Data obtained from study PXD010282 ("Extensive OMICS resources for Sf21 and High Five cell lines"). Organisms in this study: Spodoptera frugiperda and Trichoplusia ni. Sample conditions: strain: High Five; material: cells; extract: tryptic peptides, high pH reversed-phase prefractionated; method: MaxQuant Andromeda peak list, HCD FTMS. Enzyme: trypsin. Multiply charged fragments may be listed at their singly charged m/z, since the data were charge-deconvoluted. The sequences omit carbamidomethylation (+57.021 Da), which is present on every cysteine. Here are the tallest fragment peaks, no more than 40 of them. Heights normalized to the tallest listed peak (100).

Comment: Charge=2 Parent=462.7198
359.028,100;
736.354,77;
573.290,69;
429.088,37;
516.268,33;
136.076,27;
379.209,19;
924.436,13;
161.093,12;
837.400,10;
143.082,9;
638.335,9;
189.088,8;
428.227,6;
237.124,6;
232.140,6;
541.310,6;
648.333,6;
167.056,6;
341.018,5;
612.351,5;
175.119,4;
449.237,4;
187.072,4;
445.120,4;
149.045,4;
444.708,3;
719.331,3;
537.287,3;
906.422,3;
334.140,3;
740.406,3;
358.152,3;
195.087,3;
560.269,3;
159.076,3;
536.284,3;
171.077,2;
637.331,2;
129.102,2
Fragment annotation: {"136.076": "Y immonium", "161.093": "a2", "171.077": "b2-H2O", "175.119": "y1", "189.088": "b2", "195.087": "internal-GH", "232.140": "y2", "334.140": "b3-H2O", "358.152": "internal-YGH", "379.209": "y3", "516.268": "y4", "573.290": "y5", "719.331": "y6-NH3", "736.354": "y6", "837.400": "y7", "924.436": "precursor"}
Assignment: STYGHFGR
Confidence: very strong, 99%
Modified residues: none | Formula: C41H57N13O12 | Calculated monoisotopic mass: 923.4250 Da | Peptide ends: one end was not made by the enzyme | Residues whose order the peaks leave open: none